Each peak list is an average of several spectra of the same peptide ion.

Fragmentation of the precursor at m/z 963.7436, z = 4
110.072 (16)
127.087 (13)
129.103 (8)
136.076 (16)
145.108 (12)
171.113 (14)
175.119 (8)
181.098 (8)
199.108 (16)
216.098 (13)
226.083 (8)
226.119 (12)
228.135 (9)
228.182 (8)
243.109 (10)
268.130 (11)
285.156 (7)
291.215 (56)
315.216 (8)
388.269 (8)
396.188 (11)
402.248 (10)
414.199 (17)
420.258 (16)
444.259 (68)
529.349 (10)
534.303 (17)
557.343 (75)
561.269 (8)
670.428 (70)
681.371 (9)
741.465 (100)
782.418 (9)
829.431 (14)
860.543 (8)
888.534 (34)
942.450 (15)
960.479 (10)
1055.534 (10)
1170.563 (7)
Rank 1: [iTRAQ4plex]-GLEILAFPTSQFLNQEFDNTK[iTRAQ4plex]DIC[Carbamidomethyl]TFNEK[iTRAQ4plex] (confidence 99%)
Molecular formula: C165[13C]9H267N40[15N]3O53S; Bonds covered: 16 of 28; Residues the ladder does not order: G1-L2, P8-E16, F17-D18, N19-K21
Annotated peaks: cleaved tag (145.108), int PT-CO (171.113), int PT-H2O (181.098), int PT (199.108), int SQ (216.098), int LN (228.135), int NQ (243.109), y1 (291.215), b2 (315.216), y2-H2O (402.248), int PTSQ (414.199), y2 (420.258), b3 (444.259), a4 (529.349), y3 (534.303), b4 (557.343), int PTSQF (561.269), b5 (670.428), y4 (681.371), b6 (741.465), y5 (782.418), y11^2+ (829.431), a7 (860.543), b7 (888.534), y6 (942.450), y13^2+ (960.479), y7 (1055.534), y8 (1170.563)

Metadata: Source species: Plasmodium falciparum. Note that fragmentation was by HCD.